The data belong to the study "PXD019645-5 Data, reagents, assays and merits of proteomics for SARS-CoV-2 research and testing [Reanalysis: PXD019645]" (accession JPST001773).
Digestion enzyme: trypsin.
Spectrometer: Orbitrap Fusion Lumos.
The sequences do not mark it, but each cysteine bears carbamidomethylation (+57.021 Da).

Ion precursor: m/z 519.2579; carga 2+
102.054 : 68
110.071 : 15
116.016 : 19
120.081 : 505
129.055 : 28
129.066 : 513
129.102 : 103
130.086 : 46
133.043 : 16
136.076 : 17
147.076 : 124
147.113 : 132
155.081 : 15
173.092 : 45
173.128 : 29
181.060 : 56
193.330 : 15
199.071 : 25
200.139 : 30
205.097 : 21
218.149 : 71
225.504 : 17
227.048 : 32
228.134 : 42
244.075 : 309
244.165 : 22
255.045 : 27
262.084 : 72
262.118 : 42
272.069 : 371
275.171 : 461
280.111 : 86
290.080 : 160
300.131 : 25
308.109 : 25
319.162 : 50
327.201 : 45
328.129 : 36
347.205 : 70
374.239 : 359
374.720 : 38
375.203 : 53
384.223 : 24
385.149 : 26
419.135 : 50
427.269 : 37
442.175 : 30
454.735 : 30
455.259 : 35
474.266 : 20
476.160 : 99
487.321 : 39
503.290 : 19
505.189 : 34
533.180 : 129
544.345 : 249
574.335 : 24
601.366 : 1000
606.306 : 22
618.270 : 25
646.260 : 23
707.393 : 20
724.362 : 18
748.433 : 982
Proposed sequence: ECFGGIVGAK
Confidence in the match: confident, 99%
Molecular formula: C45H72N12O14S
Monoisotopic mass: 1036.5012 Da
Error: +0.1 ppm
Bonds covered: 9 of 9
Observed mass: 1036.501 Da
Annotation:
102.054 : 68 [a1]
110.071 : 15 [?]
116.016 : 19 [?]
120.081 : 505 [F immonium]
129.055 : 28 [?]
129.066 : 513 [int(GA)]
129.102 : 103 [y1-H2O]
130.086 : 46 [y1-NH3]
133.043 : 16 [C(cam) immonium]
136.076 : 17 [?]
147.076 : 124 [?]
147.113 : 132 [y1]
155.081 : 15 [?]
173.092 : 45 [?]
173.128 : 29 [?]
181.060 : 56 [?]
193.330 : 15 [?]
199.071 : 25 [?]
200.139 : 30 [y2-H2O]
205.097 : 21 [int(FG)]
218.149 : 71 [y2]
225.504 : 17 [?]
227.048 : 32 [?]
228.134 : 42 [int(GGI)]
244.075 : 309 [?]
244.165 : 22 [y5^2+]
255.045 : 27 [?]
262.084 : 72 [a2]
262.118 : 42 [int(FGG)]
272.069 : 371 [b2-H2O]
275.171 : 461 [y3]
280.111 : 86 [?]
290.080 : 160 [b2]
300.131 : 25 [?]
308.109 : 25 [?]
319.162 : 50 [?]
327.201 : 45 [int(GGIV)]
328.129 : 36 [?]
347.205 : 70 [?]
374.239 : 359 [y4]
374.720 : 38 [y8^2+]
375.203 : 53 [int(FGGI)]
384.223 : 24 [?]
385.149 : 26 [?]
419.135 : 50 [b3-H2O]
427.269 : 37 [?]
442.175 : 30 [?]
454.735 : 30 [y9^2+]
455.259 : 35 [?]
474.266 : 20 [?]
476.160 : 99 [b4-H2O]
487.321 : 39 [y5]
503.290 : 19 [?]
505.189 : 34 [?]
533.180 : 129 [b5-H2O]
544.345 : 249 [y6]
574.335 : 24 [?]
601.366 : 1000 [y7]
606.306 : 22 [?]
618.270 : 25 [?]
646.260 : 23 [b6-H2O]
707.393 : 20 [?]
724.362 : 18 [?]
748.433 : 982 [y8]